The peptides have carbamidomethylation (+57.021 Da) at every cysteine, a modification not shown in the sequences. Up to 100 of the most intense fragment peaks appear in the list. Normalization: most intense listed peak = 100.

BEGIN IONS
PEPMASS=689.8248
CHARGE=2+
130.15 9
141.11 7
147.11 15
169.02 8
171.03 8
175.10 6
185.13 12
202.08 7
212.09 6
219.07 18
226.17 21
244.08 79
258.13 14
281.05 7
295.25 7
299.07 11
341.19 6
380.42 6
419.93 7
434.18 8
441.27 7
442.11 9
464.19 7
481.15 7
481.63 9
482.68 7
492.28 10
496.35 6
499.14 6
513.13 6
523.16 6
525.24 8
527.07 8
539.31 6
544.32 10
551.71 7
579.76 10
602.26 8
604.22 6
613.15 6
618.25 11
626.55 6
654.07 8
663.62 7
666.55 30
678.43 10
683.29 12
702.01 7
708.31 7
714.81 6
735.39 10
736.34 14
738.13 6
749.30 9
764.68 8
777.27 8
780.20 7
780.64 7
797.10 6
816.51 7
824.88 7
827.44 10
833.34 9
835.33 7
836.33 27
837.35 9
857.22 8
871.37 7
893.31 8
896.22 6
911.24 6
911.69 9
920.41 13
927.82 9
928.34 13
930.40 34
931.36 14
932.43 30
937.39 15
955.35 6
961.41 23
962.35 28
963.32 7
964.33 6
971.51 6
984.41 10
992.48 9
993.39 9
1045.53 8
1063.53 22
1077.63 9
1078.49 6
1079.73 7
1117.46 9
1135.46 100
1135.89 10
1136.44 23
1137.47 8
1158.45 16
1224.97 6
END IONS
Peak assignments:
147.11 y(1) +K
244.08 y(2) +P
678.43 y(5) +YRD
735.39 y(6) +G
836.33 y(7) +T
937.39 y(8) +T
442.11 b(4)
1135.46 b(10)
226.17 y(2)-H2O
341.19 y(3)-H2O
920.41 y(8)-NH3
683.29 b(7)-H2O
1117.46 b(10)-H2O
837.35 y(7) 13C
Peptide: [Gln->pyro-Glu]-QIGCTTGYRDPK (prob. 0.99)
PTMs: cyclisation to pyroglutamate on the N-terminus
Elemental formula: C58H91N17O20S
Calculated mass: 1377.6347 Da
Share of listed intensity explained: 29%
Backbone bonds with an ion: 6 of 11
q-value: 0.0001
From protein: Zn-dependent hydrolase (Tery_3370, Q10Z52)
Location: 63-74
Species: Trichodesmium erythraeum

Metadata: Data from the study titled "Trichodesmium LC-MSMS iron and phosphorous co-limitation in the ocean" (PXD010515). Biological source: Trichodesmium erythraeum IMS101. Experimental condition: strain: IMS101. Protease for the digest: trypsin. Note that the instrument was Orbitrap Fusion. Low-resolution MS/MS; allow 0.5 m/z on fragment masses.